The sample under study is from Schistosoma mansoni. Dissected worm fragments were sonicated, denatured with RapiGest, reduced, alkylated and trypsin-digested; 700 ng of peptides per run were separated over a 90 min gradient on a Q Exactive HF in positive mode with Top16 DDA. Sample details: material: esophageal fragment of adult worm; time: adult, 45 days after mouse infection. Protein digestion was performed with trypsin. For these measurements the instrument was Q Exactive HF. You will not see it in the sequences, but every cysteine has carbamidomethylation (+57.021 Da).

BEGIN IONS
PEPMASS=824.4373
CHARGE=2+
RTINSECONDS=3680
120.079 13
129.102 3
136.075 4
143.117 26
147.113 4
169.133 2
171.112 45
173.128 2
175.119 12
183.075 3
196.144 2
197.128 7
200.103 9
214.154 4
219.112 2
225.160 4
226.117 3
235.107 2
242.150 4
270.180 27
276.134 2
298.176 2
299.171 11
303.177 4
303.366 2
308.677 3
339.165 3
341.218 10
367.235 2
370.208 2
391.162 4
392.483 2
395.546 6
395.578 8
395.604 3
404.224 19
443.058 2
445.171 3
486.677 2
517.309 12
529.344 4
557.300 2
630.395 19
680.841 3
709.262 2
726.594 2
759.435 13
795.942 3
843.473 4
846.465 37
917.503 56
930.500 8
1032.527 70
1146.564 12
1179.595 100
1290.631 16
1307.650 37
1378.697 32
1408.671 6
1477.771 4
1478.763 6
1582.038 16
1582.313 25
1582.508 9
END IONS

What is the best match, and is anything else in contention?
AVVAQFDASELITQR
Confidence: very high

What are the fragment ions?
175.119  y1
303.177  y2
404.224  y3
517.309  y4
630.395  y5
759.435  y6
846.465  y7
917.503  y8
1032.527  y9
1179.595  y10
1307.650  y11
1378.697  y12
1477.771  y13
171.112  b2
270.180  b3
341.218  b4
1290.631  y11-NH3
680.841  y12-H2O²⁺
143.117  a2
200.103  int. AQ
276.134  int. QF
299.171  int. VAQ
391.162  int. QFD
120.079  imm(F)
1478.763  y13 13C

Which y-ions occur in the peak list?
y1, y2, y3, y4, y5, y6, y7, y8, y9, y10, y11, y12 and y13.

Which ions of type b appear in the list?
b2, b3 and b4.